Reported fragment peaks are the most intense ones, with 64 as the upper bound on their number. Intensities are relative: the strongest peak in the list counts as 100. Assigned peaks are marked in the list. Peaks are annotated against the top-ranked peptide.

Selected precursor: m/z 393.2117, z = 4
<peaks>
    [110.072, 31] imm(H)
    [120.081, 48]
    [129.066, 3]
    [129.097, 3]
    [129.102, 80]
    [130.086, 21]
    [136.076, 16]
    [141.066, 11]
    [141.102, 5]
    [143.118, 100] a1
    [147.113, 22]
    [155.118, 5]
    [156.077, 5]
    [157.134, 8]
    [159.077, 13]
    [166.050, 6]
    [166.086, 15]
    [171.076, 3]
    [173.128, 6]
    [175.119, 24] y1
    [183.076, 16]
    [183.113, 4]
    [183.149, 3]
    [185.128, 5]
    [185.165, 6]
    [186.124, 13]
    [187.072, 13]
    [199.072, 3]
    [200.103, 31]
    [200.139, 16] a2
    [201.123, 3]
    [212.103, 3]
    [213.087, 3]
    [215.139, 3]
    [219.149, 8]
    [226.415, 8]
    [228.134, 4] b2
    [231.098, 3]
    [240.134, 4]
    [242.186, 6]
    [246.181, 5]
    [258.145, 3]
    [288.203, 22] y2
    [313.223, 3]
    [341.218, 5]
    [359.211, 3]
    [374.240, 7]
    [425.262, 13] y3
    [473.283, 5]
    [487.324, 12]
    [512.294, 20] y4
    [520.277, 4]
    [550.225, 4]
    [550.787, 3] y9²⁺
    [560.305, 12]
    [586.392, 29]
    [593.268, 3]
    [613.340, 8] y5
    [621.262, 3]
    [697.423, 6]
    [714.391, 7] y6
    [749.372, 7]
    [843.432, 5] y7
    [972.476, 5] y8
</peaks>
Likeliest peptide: (+57.02)-IGEIKEETTSHLR [70%]
Measured neutral mass: 1568.818 Da

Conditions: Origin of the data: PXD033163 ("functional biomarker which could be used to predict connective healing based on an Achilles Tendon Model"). Taxon: Homo sapiens. Sample details: material: Achilles tendon biopsy; clinical group: acute Achilles tendon rupture; method: C18 nanoLC, Q Exactive HF, data-dependent HCD. The protease used was trypsin. Fragmented by HCD.